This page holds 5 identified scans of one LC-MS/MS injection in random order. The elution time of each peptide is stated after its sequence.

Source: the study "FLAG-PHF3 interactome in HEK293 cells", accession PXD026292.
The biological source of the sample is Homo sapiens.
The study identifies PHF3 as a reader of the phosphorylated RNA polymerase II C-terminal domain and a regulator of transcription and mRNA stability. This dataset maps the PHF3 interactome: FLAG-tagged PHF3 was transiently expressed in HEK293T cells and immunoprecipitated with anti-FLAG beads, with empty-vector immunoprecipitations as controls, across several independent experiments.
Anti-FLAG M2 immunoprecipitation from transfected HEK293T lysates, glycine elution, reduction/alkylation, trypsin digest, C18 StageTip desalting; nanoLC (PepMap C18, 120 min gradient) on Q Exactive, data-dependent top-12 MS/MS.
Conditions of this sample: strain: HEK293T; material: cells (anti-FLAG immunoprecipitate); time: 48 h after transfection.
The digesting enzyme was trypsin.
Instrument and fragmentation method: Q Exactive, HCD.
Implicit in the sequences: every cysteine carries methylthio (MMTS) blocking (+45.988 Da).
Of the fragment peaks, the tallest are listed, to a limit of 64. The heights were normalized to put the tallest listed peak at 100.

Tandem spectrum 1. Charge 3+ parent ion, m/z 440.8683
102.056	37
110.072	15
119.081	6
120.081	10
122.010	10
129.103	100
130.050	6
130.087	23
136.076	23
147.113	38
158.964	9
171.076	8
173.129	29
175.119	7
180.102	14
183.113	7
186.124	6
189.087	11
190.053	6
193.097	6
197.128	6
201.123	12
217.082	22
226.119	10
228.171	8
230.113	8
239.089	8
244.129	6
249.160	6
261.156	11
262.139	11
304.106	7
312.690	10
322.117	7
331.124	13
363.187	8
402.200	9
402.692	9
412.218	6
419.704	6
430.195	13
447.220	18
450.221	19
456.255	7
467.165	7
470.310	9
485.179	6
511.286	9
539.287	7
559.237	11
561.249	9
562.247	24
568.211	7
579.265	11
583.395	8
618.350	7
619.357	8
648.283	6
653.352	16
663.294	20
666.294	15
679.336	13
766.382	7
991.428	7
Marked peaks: 147.11 = y1, 261.16 = y2, 447.22 = y4, 562.25 = y5, 663.29 = y6, 217.08 = b2, 331.12 = b3, 430.20 = b4, 559.24 = b5, 129.10 = y1-H2O, 130.09 = y1-NH3, 244.13 = y2-NH3, 189.09 = a2, 402.20 = a4, 102.06 = E immonium
Suggested sequence: TDNVEVTDGENK - near certain, 99%
tR = 39.0 min

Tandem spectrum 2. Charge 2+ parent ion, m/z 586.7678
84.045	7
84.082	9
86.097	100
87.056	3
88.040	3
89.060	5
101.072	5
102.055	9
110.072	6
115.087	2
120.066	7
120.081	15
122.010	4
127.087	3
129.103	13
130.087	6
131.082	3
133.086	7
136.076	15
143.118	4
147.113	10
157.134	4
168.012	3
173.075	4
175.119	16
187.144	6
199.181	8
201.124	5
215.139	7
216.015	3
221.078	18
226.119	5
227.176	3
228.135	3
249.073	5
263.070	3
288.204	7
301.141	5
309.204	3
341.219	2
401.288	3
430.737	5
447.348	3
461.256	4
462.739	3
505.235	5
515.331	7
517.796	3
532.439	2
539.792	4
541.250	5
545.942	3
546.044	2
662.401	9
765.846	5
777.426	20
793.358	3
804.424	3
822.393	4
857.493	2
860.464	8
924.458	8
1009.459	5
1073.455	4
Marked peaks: 175.12 = y1, 288.20 = y2, 401.29 = y3, 515.33 = y4, 662.40 = y5, 777.43 = y6, 924.46 = y7, 462.74 = y7²⁺, 1073.46 = y8, 249.07 = b2, 860.46 = y7-CH4SO, 430.74 = y7-CH4SO²⁺, 1009.46 = y8-CH4SO, 221.08 = a2, 199.18 = II-CO internal, 227.18 = II internal, 228.14 = NI internal, 263.07 = M(ox)D internal, 341.22 = NII internal, 86.10 = L/I immonium, 87.06 = N immonium, 88.04 = D immonium, 120.08 = F immonium
Suggested sequence: VCM(ox)DFNIIR - near certain, 99%
tR = 118.4 min

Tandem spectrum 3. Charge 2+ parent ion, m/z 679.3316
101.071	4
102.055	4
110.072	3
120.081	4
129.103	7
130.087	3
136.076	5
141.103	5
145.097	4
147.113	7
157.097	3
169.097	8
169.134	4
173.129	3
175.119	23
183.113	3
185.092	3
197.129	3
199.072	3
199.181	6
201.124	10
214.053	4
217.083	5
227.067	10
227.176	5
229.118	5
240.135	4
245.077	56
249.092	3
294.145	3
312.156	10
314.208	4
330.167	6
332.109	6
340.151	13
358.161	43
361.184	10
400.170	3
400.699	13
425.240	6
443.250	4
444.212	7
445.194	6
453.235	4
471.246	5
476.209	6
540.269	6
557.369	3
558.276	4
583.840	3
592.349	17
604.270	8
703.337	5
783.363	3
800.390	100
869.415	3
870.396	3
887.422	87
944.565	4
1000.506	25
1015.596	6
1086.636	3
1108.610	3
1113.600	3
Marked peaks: 175.12 = y1, 361.18 = y3, 476.21 = y4, 604.27 = y5, 703.34 = y6, 800.39 = y7, 400.70 = y7²⁺, 887.42 = y8, 444.21 = y8²⁺, 1000.51 = y9, 1113.60 = y10, 245.08 = b2, 358.16 = b3, 471.25 = b4, 558.28 = b5, 783.36 = y7-NH3, 869.42 = y8-H2O, 870.40 = y8-NH3, 227.07 = b2-H2O, 340.15 = b3-H2O, 453.24 = b4-H2O, 540.27 = b5-H2O, 102.06 = a1, 217.08 = a2, 330.17 = a3, 443.25 = a4, 157.10 = SP-CO internal, 169.13 = PV-CO internal, 173.13 = LS-CO internal, 183.11 = LS-H2O internal, 185.09 = SP internal, 197.13 = PV internal, 199.18 = LL-CO internal, 201.12 = LS internal, 227.18 = LL internal, 229.12 = DL internal, 314.21 = LLS internal, 101.07 = Q immonium
Suggested sequence: EDLLSPVQDADR - near certain, 99%
tR = 102.3 min

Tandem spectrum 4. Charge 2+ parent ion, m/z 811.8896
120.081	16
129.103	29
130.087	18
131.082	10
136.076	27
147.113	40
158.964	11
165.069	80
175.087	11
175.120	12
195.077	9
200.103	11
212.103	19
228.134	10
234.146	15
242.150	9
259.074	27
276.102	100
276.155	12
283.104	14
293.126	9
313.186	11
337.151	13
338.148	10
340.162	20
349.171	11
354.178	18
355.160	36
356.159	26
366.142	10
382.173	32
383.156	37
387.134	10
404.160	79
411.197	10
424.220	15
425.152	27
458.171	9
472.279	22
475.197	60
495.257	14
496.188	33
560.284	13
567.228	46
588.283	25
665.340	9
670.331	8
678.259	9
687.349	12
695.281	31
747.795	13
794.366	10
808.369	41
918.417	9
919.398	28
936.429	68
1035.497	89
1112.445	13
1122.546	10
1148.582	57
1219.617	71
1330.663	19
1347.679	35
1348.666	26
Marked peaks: 147.11 = y1, 276.16 = y2, 425.15 = y3, 496.19 = y4, 567.23 = y5, 695.28 = y6, 808.37 = y7, 936.43 = y8, 1035.50 = y9, 1148.58 = y10, 1219.62 = y11, 1347.68 = y12, 276.10 = b2, 404.16 = b3, 475.20 = b4, 588.28 = b5, 687.35 = b6, 129.10 = y1-H2O, 130.09 = y1-NH3, 678.26 = y6-NH3, 918.42 = y8-H2O, 919.40 = y8-NH3, 665.34 = y12-H2O²⁺, 212.10 = b2-CH4SO, 259.07 = b2-NH3, 340.16 = b3-CH4SO, 387.13 = b3-NH3, 411.20 = b4-CH4SO, 458.17 = b4-NH3, 560.28 = a5, 200.10 = QA internal, 228.13 = VQ internal, 242.15 = QL internal, 313.19 = QAL internal
Suggested sequence: M(ox)QQALVQLQAACEK - near certain, 99%
tR = 118.4 min

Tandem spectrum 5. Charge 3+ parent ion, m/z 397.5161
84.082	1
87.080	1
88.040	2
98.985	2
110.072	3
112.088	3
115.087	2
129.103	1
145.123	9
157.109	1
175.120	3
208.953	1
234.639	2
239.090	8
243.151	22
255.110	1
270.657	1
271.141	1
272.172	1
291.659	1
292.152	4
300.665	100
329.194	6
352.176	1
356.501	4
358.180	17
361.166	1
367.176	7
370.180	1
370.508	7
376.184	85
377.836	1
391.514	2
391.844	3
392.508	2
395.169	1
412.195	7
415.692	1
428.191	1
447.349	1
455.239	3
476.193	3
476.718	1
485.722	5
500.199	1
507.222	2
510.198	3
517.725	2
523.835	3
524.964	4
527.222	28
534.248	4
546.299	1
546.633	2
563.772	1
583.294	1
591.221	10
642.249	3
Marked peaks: 175.12 = y1, 272.17 = y2, 329.19 = y3, 243.15 = y4²⁺, 300.67 = y5²⁺, 358.18 = y6²⁺, 415.69 = y7²⁺, 517.73 = y9²⁺, 361.17 = b3, 476.19 = b4, 591.22 = b5, 157.11 = y1-H2O, 234.64 = y4-NH3²⁺, 583.29 = y5-NH3, 291.66 = y5-H2O²⁺, 292.15 = y5-NH3²⁺, 485.72 = y9-CH4SO²⁺, 412.20 = b4-CH4SO, 527.22 = b5-CH4SO, 642.25 = b6-CH4SO, 500.20 = b9-NH3²⁺, 376.18 = p-CH4SO³⁺, 391.51 = p-H2O³⁺, 391.84 = p-NH3³⁺, 88.04 = D immonium, 112.09 = R-NH3 immonium
Suggested sequence: RGM(ox)DDDRGPR - near certain, 99%
tR = 9.4 min